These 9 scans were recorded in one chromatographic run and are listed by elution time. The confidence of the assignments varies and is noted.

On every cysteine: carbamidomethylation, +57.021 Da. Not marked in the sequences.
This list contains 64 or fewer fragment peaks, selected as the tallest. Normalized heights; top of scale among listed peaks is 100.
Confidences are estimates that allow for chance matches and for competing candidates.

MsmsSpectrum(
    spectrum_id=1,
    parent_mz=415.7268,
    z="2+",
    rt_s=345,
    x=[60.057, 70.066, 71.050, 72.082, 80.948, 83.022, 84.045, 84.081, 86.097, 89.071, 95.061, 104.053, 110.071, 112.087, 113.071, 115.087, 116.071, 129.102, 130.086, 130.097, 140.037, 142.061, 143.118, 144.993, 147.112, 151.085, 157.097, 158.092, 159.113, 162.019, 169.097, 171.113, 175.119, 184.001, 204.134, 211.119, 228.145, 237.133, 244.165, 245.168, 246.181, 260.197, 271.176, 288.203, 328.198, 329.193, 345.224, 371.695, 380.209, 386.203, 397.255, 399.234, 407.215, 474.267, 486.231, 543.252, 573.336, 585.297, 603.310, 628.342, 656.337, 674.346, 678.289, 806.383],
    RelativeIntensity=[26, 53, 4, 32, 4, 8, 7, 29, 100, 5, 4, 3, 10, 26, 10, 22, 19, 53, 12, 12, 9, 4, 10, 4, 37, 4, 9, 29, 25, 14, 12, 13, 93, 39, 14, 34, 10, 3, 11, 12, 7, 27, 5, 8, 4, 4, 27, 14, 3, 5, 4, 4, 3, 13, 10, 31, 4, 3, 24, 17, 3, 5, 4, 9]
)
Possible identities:
  AREEGIR, 90%
Formula: C33H59N13O12
Backbone bonds with an ion: 6 of 6
Peak assignments:
| m/z | ion |
|---|---|
| 86.097 | Imm-L/I |
| 175.119 | y1 |
| 211.119 | b2-NH3 |
| 543.252 | b5 |
| 158.092 | y1-NH3 |
| 345.224 | y3 |
| 112.087 | Imm-R-NH3 |
| 603.310 | y5 |
| 628.342 | a6 |
| 371.695 | y6-NH3++ |
| 474.267 | y4 |
| 486.231 | b4 |
| 228.145 | b2 |
| 288.203 | y2 |
| 84.045 | Imm-E-H2O |
| 271.176 | y2-NH3 |
| 329.193 | a3 |
| 328.198 | y3-NH3 |
| 407.215 | parent-NH3++ |
| 380.209 | y6++ |
| 656.337 | b6 |
| 585.297 | y5-H2O |

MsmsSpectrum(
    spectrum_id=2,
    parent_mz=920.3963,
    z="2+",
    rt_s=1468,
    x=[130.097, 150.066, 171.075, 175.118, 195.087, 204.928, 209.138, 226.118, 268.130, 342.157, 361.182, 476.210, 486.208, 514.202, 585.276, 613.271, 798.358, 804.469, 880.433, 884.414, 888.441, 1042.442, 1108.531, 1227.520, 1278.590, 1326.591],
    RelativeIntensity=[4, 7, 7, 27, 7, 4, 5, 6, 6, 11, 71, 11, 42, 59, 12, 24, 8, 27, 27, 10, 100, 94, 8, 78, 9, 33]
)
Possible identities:
  GDFGHVGQP[+15.9949]GPP[+15.9949]GEDGER, 35%
  something unlisted, 65%
Peak assignments:
| m/z | ion |
|---|---|
| 1042.442 | y10 |
| 1227.520 | y12 |
| 361.182 | y3 |
| 514.202 | b5 |
| 486.208 | a5 |
| 1326.591 | y13 |
| 175.118 | y1 |
| 613.271 | b6 |
| 585.276 | a6 |
| 476.210 | y4 |
| 342.157 | internal FGH |
| 798.358 | b8 |
| 171.075 | internal P[+15.9949]G |
| 195.087 | internal GH |
| 268.130 | internal P[+15.9949]GP |

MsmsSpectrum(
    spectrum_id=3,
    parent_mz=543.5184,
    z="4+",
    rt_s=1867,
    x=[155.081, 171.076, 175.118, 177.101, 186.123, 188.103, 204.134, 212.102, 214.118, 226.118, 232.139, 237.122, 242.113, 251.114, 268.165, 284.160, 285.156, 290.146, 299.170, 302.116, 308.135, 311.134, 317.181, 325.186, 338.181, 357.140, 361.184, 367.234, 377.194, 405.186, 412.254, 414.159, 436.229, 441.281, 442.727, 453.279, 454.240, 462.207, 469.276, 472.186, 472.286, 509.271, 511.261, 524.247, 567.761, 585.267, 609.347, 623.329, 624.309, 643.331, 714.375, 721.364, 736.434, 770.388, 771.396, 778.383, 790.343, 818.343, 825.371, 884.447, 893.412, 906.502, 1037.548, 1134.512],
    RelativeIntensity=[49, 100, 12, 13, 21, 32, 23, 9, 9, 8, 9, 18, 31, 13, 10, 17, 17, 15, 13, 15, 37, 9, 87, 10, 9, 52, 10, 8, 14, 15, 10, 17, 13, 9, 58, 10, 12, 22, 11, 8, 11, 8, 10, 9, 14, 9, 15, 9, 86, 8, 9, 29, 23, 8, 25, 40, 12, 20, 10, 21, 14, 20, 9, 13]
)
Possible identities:
  GPLGKP[+15.9949]GLP[+15.9949]GMP[+15.9949]GADGPP[+15.9949]GHP[+15.9949]GK, 70%
  something unlisted, 30%
Peak assignments:
| m/z | ion |
|---|---|
| 317.181 | y3 |
| 624.309 | y6 |
| 357.140 | internal P[+15.9949]GAD |
| 155.081 | b2 |
| 778.383 | y8 |
| 308.135 | internal P[+15.9949]GH |
| 242.113 | internal P[+15.9949]GA |
| 721.364 | y7 |
| 736.434 | b8 |
| 204.134 | y2 |
| 186.123 | y2-H2O |
| 906.502 | b10 |
| 414.159 | internal P[+15.9949]GADG |
| 284.160 | internal P[+15.9949]GL |
| 302.116 | internal P[+15.9949]GM |
| 405.186 | internal PP[+15.9949]GH |
| 567.761 | y12++ |
| 893.412 | y9 |
| 1134.512 | y12 |
| 299.170 | y3-H2O |
| 436.229 | y4-H2O |
| 454.240 | y4 |
| 361.184 | y7++ |
| 268.165 | b3 |
| 325.186 | b4 |
| 511.261 | y5 |
| 412.254 | internal LGKP[+15.9949] |
| 453.279 | b5 |
| 1037.548 | b11 |
| 585.267 | internal P[+15.9949]GLP[+15.9949]GM |
| 472.186 | internal P[+15.9949]GMP[+15.9949]G |

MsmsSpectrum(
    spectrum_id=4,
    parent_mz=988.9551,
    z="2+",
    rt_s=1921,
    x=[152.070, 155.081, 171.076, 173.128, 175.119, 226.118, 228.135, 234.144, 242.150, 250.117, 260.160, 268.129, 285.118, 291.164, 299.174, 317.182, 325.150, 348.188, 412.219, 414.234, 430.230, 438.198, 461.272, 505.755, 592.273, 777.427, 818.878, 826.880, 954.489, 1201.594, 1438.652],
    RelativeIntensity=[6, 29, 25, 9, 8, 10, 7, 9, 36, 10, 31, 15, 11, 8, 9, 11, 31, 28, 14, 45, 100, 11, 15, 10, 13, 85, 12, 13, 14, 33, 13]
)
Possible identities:
  GPP[+15.9949]GPP[+15.9949]GPP[+15.9949]GVTGMDGQP[+15.9949]GP[+15.9949]K, 20%
  GPP[+15.9949]GP[+15.9949]PGPP[+15.9949]GVTGMDGQP[+15.9949]GP[+15.9949]K, 5%
  GPP[+15.9949]GPP[+15.9949]GPPGVTGM[+15.9949]DGQP[+15.9949]GP[+15.9949]K, 5%
  something unlisted, 70%
The fragments leave the site open.
Peak assignments, assuming the first:
| m/z | ion |
|---|---|
| 430.230 | y4 |
| 242.150 | y2-H2O |
| 325.150 | b4 |
| 260.160 | y2 |
| 155.081 | b2 |
| 268.129 | b3 |
| 412.219 | y4-H2O |
| 826.880 | y17++ |
| 592.273 | b7 |
| 317.182 | y3 |
| 438.198 | internal P[+15.9949]GPP[+15.9949]G |
| 250.117 | b3-H2O |
| 299.174 | y3-H2O |

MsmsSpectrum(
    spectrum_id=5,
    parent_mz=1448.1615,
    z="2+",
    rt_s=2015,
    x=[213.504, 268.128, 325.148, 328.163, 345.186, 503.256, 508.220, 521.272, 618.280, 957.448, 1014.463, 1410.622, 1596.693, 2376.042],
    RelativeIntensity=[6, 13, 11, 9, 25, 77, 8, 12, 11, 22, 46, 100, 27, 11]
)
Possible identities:
  GP[+15.9949]PGPVGPP[+15.9949]GSNGPVGEP[+15.9949]GPEGPAGNDGTP[+15.9949]GR, 20%
  GPP[+15.9949]GPVGP[+15.9949]PGSNGPVGEP[+15.9949]GPEGPAGNDGTP[+15.9949]GR, 20%
  something unlisted, 60%
The fragments leave the site open.
Peak assignments, assuming the first:
| m/z | ion |
|---|---|
| 1410.622 | y15 |
| 503.256 | y5 |
| 1014.463 | y11 |
| 1596.693 | y17 |
| 345.186 | y3 |
| 957.448 | y10 |
| 268.128 | b3 |
| 521.272 | b6 |
| 2376.042 | b27-NH3 |
| 325.148 | b4 |
| 618.280 | y6 |
| 328.163 | y3-NH3 |

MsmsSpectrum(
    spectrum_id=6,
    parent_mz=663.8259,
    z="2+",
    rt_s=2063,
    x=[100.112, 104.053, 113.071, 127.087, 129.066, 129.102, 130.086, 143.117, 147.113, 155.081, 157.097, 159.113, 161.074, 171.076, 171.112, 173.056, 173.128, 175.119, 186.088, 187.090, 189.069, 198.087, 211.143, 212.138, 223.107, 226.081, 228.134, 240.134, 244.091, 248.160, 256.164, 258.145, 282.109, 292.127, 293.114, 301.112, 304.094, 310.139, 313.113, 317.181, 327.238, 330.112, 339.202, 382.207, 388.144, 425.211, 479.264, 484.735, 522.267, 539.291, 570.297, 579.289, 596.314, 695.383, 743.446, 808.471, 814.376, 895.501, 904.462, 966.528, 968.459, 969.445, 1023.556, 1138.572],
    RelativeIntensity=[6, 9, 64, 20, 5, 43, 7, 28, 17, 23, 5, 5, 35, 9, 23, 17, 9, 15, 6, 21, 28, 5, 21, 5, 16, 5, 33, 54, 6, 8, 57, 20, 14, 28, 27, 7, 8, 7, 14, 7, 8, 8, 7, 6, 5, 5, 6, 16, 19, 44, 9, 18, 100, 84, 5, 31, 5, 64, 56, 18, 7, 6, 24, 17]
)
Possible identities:
  GMDGASIVGPP[+15.9949]GPR, 70%
  something unlisted, 30%
Peak assignments:
| m/z | ion |
|---|---|
| 596.314 | y6 |
| 695.383 | y7 |
| 895.501 | y9 |
| 539.291 | y5 |
| 161.074 | a2 |
| 808.471 | y8 |
| 189.069 | b2 |
| 1023.556 | y11 |
| 522.267 | y5-NH3 |
| 966.528 | y10 |
| 579.289 | y6-NH3 |
| 1138.572 | y12 |
| 175.119 | y1 |
| 104.053 | Imm-M |
| 304.094 | b3 |
| 244.091 | internal DGA |
| 425.211 | y4-NH3 |

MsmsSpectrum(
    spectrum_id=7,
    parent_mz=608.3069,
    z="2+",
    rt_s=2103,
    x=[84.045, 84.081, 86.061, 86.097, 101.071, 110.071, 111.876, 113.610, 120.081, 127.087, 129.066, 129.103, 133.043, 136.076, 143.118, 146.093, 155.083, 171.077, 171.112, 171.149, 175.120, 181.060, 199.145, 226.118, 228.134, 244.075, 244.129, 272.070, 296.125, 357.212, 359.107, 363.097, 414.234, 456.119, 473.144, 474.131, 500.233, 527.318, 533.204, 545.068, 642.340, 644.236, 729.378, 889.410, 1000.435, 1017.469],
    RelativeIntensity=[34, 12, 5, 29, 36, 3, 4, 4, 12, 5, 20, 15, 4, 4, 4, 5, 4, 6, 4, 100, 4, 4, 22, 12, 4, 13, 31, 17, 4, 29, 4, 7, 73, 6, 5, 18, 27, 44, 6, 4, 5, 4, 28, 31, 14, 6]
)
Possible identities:
  VVQCSDLGLD[-18.0106]K, 90%
Formula: C51H86N14O18S
Backbone bonds with an ion: 8 of 10
Peak assignments:
| m/z | ion |
|---|---|
| 171.149 | a2 |
| 414.234 | y4 |
| 527.318 | y5 |
| 101.071 | Imm-Q |
| 84.045 | Imm-Q-NH3 |
| 244.129 | y2 |
| 889.410 | y8 |
| 357.212 | y3 |
| 86.097 | Imm-L/I |
| 729.378 | y7 |
| 500.233 | y9-H2O++ |
| 199.145 | b2 |
| 129.103 | y1-H2O |
| 1000.435 | y9-NH3 |
| 84.081 | Imm-K-NH3 |
| 226.118 | y2-H2O |
| 363.097 | internal CSD |
| 1017.469 | y9 |
| 642.340 | y6 |
| 228.134 | internal VQ |
| 143.118 | internal LG-CO |
| 171.112 | internal LG |
| 133.043 | Imm-C(cam) |

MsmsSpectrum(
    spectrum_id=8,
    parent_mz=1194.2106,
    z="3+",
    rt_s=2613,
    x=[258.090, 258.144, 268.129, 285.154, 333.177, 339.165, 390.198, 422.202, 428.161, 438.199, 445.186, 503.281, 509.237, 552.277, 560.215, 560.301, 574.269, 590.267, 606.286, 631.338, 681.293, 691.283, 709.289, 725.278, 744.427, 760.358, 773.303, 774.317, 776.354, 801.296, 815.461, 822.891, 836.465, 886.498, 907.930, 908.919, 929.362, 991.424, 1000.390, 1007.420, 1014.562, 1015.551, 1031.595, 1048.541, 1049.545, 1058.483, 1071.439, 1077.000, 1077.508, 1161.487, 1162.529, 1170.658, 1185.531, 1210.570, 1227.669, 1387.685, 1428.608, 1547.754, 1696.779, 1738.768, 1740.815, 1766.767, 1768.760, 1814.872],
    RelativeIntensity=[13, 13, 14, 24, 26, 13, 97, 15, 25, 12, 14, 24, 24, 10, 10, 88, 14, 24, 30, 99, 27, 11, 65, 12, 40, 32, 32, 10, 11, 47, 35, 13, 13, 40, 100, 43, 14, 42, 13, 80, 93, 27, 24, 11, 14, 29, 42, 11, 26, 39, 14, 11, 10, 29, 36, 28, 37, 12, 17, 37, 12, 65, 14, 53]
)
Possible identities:
  GSEGSPGHP[+15.9949]GQPGPP[+15.9949]GP[+15.9949]PGAP[+15.9949]GPCCGGVGAAAIAGIGGEK, 20%
  GSEGSPGHP[+15.9949]GQPGP[+15.9949]PGPP[+15.9949]GAP[+15.9949]GPCCGGVGAAAIAGIGGEK, 20%
  something unlisted, 60%
The fragments leave the site open.
Peak assignments, assuming the first:
| m/z | ion |
|---|---|
| 907.930 | y20++ |
| 631.338 | y7 |
| 390.198 | y4 |
| 1014.562 | y12 |
| 560.301 | y6 |
| 1007.420 | b11 |
| 709.289 | b8 |
| 1766.767 | b20 |
| 1814.872 | y20 |
| 744.427 | y8 |
| 886.498 | y10 |
| 1161.487 | b13 |
| 1738.768 | a20 |
| 1428.608 | b16 |
| 1227.669 | y15 |
| 815.461 | y9 |
| 1210.570 | y27++ |
| 1387.685 | y16 |
| 681.293 | a8 |
| 1077.508 | y24++ 13C |
| 333.177 | y3 |
| 428.161 | internal P[+15.9949]GPC |
| 590.267 | internal PGHP[+15.9949]GQ |
| 285.154 | internal GVGA |
| 509.237 | internal P[+15.9949]GP[+15.9949]PGA |
| 503.281 | y5 |
| 422.202 | internal PGPP[+15.9949]G |
| 268.129 | internal GPP[+15.9949] |
| 258.144 | y2-H2O |
| 822.891 | y18++ |
| 339.165 | internal P[+15.9949]PGA |
| 258.090 | internal PC |
| 438.199 | internal P[+15.9949]GP[+15.9949]PG |
| 1547.754 | y17 |
| 1170.658 | y14 |
| 1077.000 | y24++ |
| 691.283 | b8-H2O |

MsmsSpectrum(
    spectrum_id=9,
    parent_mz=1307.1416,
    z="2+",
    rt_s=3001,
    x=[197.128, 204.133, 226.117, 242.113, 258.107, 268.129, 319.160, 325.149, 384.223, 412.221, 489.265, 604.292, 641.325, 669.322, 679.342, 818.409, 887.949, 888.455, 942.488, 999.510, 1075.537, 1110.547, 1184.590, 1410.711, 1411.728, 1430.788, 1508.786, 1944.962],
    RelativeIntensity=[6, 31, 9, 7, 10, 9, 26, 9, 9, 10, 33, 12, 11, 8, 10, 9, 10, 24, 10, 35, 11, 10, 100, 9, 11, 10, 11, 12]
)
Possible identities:
  GPSGLP[+15.9949]GSP[+15.9949]GPP[+15.9949]GPP[+15.9949]GIQGPAGLDGLDGK, 35%
  something unlisted, 65%
Peak assignments:
| m/z | ion |
|---|---|
| 999.510 | y11 |
| 489.265 | y5 |
| 204.133 | y2 |
| 319.160 | y3 |
| 604.292 | y6 |
| 1944.962 | y21 |
| 641.325 | a8 |
| 412.221 | b5 |
| 258.107 | internal P[+15.9949]GS |
| 942.488 | y10 |
| 1110.547 | y12-NH3 |
| 887.949 | y19++ |
| 1410.711 | y15 |
| 384.223 | a5 |
| 325.149 | internal GPP[+15.9949]G |
| 226.117 | internal GPA |
| 268.129 | internal P[+15.9949]GP |
| 669.322 | b8 |
| 242.113 | b3 |

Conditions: The sample was obtained from Homo sapiens. The study examines how intrinsic aging and photoaging change the proteomic composition of the human dermal extracellular matrix. Skin from six donors in two groups (likely young and aged) was sampled at the hip, the inner arm (sun-protected) and the forearm (sun-exposed). Each sample was split into sequential cellular, soluble ECM and insoluble ECM fractions, which were analysed separately. Conditions of this sample: material: skin, inner arm (sun-protected). enzyme=trypsin. MS instrument: LTQ Orbitrap Velos.